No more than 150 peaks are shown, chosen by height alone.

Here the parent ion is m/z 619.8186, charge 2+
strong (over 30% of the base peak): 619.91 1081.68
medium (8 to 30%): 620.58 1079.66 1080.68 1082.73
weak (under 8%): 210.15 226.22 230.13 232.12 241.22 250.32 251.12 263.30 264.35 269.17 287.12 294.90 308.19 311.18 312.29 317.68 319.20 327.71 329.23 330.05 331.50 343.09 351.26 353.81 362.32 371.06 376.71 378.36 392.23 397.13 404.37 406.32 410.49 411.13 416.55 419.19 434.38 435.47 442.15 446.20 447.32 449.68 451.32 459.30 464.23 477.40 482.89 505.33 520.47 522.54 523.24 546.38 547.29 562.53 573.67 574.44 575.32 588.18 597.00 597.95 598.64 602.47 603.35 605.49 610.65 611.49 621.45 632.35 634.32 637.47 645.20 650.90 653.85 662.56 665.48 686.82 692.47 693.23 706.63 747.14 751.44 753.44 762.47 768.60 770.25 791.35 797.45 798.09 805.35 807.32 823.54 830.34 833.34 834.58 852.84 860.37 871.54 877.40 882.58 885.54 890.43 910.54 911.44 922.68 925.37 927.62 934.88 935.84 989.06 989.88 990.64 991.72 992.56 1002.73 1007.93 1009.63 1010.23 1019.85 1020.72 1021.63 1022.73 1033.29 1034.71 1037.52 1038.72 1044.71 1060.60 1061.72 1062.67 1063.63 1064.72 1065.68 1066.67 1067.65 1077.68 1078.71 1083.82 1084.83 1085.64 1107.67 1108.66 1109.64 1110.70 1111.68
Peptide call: (+304.21)-TAC(+57.02)C(+57.02)IPGR
Certainty: highly likely, 90%
Other possibilities: none
Error: -0.4 ppm | Backbone bonds with an ion: 6 of 7 | Protein match: E3 ubiquitin-protein ligase TRIM58 (TRIM58, Q8NG06) | Protein positions: 275-282 | Species: Homo sapiens | Observed mass: 1237.623 Da | Order not shown by the fragments: P6-G7
Peaks accounted for: [(312.29, "y3-NH3"), (1064.72, "b7"), (329.23, "y3"), (797.45, "b4"), (910.54, "b5"), (477.40, "b2"), (882.58, "a5"), (637.47, "b3"), (406.32, "b1"), (762.47, "y6"), (1065.68, "b7 M+1"), (911.44, "b5 M+1")]

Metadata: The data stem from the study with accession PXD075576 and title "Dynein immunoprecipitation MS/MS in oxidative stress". Organism(s): Homo sapiens. enzyme=trypsin. For these measurements the instrument was Orbitrap Eclipse and fragmentation was done by HCD. Expect fragment mass errors of up to 0.5 m/z.